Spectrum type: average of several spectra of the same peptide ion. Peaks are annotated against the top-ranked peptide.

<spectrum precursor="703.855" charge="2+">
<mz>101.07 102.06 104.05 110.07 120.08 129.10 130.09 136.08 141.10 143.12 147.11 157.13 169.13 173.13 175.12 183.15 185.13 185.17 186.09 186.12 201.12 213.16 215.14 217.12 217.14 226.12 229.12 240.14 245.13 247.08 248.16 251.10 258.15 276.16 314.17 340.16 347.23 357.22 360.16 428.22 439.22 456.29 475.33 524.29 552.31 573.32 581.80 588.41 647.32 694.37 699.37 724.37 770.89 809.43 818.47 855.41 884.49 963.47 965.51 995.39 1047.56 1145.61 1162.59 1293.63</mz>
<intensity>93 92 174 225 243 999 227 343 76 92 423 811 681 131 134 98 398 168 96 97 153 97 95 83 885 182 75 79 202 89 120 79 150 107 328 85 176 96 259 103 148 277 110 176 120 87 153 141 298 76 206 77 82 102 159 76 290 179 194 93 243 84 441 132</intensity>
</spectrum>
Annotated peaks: 147.11 [y1] | 276.16 [y2] | 439.22 [y3] | 552.31 [y4] | 699.37 [y5] | 884.49 [y7] | 1047.56 [y8] | 524.29 [y8²⁺] | 1162.59 [y9] | 581.80 [y9²⁺] | 1293.63 [y10] | 647.32 [y10²⁺] | 245.13 [b2] | 360.16 [b3] | 855.41 [b7] | 129.10 [y1-H2O] | 130.09 [y1-NH3] | 258.15 [y2-H2O] | 217.14 [a2] | 186.12 [internal GK] | 247.08 [internal MD] | 102.06 [Imm-E] | 104.05 [Imm-M] | 120.08 [Imm-F] | 136.08 [Imm-Y]
Putative peptide: IMDYGKFLYEK - 99%
Monoisotopic mass: 1405.6952 Da | Intensity explained: 51% | Cleavages seen: 9 of 10

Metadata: The sample originates from Escherichia coli. These are HCD spectra.